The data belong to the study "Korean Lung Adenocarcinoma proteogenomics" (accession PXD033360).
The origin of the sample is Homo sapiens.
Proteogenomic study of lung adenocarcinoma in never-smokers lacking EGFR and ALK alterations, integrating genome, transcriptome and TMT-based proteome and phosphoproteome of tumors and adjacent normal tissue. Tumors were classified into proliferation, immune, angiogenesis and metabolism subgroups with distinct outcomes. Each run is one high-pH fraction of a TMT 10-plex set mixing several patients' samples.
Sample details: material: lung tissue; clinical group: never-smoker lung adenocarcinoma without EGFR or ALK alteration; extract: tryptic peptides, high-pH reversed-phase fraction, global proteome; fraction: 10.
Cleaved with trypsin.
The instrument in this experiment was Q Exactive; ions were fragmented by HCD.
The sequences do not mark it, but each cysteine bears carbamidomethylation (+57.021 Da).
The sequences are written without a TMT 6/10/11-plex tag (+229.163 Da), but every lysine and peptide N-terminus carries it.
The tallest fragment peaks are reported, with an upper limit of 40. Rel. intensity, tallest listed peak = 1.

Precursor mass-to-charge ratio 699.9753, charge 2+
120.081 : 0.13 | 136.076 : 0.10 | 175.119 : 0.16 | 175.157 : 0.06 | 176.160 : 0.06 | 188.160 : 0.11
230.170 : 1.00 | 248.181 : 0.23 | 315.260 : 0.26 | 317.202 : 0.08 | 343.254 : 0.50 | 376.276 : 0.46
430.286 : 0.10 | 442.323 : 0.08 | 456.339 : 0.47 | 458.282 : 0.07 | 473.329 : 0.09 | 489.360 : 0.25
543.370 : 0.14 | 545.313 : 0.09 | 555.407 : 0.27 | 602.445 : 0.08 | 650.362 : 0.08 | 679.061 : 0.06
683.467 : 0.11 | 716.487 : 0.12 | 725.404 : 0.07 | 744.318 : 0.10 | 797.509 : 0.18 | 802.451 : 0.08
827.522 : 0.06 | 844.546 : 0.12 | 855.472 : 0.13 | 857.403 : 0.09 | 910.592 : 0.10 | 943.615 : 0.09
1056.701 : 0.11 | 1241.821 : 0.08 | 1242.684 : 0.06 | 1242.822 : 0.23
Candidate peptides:
1. LLVQNILK (high)
PTMs: only the fixed ones; Calculated mass: 1397.9376 Da; Precursor mass error: -1.1 ppm; Bond coverage: 7 of 7; Source protein: Ephexin-1 (NGEF, Q8N5V2); Protein's organism: Homo sapiens; Stretches of unproven order: none
Ions assigned:
- 230.170: intact tag
- 315.260: a1
- 343.254: b1
- 376.276: y1
- 456.339: b2
- 489.360: y2
- 555.407: b3
- 602.445: y3
- 683.467: b4
- 716.487: y4
- 797.509: b5
- 827.522: y5-NH3
- 844.546: y5
- 910.592: b6
- 943.615: y6
- 1056.701: y7